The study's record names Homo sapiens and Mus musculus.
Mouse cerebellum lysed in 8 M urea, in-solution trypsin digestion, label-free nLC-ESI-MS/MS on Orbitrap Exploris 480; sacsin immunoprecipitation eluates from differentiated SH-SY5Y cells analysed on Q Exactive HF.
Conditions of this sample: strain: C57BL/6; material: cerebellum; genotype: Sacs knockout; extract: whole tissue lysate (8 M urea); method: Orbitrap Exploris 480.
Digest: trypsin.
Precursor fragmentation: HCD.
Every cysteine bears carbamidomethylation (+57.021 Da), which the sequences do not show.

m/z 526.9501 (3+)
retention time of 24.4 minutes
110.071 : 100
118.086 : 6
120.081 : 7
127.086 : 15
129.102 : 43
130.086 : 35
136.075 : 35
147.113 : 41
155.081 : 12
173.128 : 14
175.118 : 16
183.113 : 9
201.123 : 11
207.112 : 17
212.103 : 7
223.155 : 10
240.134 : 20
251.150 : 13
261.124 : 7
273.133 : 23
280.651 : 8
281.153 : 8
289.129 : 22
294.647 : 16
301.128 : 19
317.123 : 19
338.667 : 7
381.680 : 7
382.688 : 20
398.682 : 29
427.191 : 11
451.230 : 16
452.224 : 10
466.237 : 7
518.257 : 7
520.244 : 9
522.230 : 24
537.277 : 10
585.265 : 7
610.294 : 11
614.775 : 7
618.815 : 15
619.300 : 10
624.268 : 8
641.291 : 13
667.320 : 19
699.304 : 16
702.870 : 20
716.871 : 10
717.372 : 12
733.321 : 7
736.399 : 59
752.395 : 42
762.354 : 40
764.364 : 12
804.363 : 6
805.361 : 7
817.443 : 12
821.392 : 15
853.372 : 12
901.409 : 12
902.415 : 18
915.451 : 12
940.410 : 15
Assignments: 147.113 is y1, 522.230 is b4, 733.321 is b6, 537.277 is b9++, 618.815 is b10++, 716.871 is b12++, 129.102 is y1-H2O, 130.086 is y1-NH3, 610.294 is b10-NH3++, 136.075 is Imm-Y, 717.372 is b12++ M+1
Proposed sequence: YRSDPNLARYPVK [90%]
Calculated mass: 1577.8314 Da
Matched intensity: 22%
Cleavages seen: 5 of 12
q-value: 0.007
Precursor neutral mass: 1577.828 Da
Order not fixed by the main ion series: Y1-D4, P5-N6, L7-R9, P11-V12